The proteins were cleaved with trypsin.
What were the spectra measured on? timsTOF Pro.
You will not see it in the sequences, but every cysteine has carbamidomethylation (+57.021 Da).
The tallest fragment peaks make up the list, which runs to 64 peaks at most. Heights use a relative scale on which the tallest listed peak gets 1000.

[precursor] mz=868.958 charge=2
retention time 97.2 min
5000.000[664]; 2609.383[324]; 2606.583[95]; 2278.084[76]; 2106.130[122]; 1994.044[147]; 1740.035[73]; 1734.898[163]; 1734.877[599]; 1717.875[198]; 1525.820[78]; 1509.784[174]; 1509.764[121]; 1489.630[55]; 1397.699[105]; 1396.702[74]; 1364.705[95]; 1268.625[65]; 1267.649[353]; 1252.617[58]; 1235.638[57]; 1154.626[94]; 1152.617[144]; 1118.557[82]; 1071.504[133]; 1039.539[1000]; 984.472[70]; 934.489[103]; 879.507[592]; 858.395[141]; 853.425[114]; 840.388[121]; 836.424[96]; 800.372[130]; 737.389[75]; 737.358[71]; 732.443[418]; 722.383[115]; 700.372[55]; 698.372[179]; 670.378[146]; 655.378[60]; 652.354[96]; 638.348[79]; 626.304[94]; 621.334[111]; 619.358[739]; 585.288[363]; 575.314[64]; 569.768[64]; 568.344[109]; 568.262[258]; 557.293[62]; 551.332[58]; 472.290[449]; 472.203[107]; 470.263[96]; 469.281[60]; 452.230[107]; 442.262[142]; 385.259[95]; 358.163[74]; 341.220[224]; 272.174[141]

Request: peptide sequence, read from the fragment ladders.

Precursor: m/z 868.958; charge: 2+; neutral mass: 1735.901 Da.

Stepping through the y ions from the C-terminus, beginning from water plus a proton (19.018):
y2 272.174: +253.156 = a gap consistent with P + R
y3 385.259: +113.085 = L/I
y4 472.290: +87.031 = S
y5 619.358: +147.068 = F
y6 732.443: +113.085 = L/I
y7 879.507: +147.064 = F
y8 1039.539: +160.032 = C(+57.02)
y9 1152.617: +113.078 = L/I
y10 1267.649: +115.032 = D
y11 1396.702: +129.053 = E
y12 1509.784: +113.082 = L/I
What remains between the final y ion and the whole peptide (MH+)? 227.12 = a gap consistent with A + R, or L/I + N, or Q + V

We read the b series from the N-terminus, starting from a proton (1.007):
b? 341.220: +340.213 = a gap, not read here
b? 470.263: +129.043 = E
b? 585.288: +115.025 = D
b? 698.372: +113.084 = L/I
b? 858.395: +160.023 = C(+57.02)
b? 1118.557: +260.162 = a gap consistent with F + L/I

These steps get as far as <227.12>LEDLCFLFSL<253.156>, leaving the gaps open. L = Leu or Ile.

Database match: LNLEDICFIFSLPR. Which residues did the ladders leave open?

Gap 227.12 -> LN (227.127)
Gap 253.156 -> PR (253.154)
Whole peptide: calculated 1735.897 Da, measured 1735.901.

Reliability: 0.99
Ion assignments: 272.174 -> y2; 385.259 -> y3; 472.290 -> y4; 619.358 -> y5; 732.443 -> y6; 879.507 -> y7; 1039.539 -> y8; 1152.617 -> y9; 1267.649 -> y10; 1396.702 -> y11; 1509.784 -> y12; 341.220 -> b3; 470.263 -> b4; 585.288 -> b5; 698.372 -> b6; 858.395 -> b7; 1118.557 -> b9; 568.262 -> b5-NH3; 840.388 -> b7-H2O; 557.293 -> a5; 670.378 -> a6; 358.163 -> int(LED); 472.203 -> int(NLED); 1397.699 -> y11 isotope